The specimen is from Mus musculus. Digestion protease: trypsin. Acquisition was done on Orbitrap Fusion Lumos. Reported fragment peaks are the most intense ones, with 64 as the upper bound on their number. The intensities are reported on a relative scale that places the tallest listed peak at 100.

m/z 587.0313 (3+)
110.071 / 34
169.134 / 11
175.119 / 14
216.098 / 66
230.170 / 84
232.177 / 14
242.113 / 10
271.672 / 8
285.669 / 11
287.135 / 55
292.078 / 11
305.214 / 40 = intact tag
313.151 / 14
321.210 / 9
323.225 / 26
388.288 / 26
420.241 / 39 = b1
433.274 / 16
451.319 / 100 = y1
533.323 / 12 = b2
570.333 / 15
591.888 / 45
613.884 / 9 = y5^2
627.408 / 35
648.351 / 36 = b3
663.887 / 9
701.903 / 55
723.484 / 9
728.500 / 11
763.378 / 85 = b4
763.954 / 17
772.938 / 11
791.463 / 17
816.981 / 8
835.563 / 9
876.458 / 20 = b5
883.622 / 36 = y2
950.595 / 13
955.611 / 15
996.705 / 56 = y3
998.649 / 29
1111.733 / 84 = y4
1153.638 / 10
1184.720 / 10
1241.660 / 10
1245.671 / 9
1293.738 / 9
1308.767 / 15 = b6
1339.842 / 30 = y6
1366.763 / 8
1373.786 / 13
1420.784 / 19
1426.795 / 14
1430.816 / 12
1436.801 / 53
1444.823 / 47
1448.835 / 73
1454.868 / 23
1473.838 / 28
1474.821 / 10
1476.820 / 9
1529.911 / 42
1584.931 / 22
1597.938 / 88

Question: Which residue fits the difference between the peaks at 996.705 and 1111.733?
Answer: The interval measures 115.028 and matches aspartate (D), residue mass 115.027.

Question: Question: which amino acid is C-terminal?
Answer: That is lysine (K).

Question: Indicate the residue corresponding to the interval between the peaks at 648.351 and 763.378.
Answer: The peaks are 115.027 apart, matching aspartate (D) with residue mass 115.027.

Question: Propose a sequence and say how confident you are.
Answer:
- [+304.2071]-DLDDLK[+304.2071]K[+304.2071], probability 95%

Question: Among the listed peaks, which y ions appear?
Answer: y1, y2, y3, y4, y5 and y6.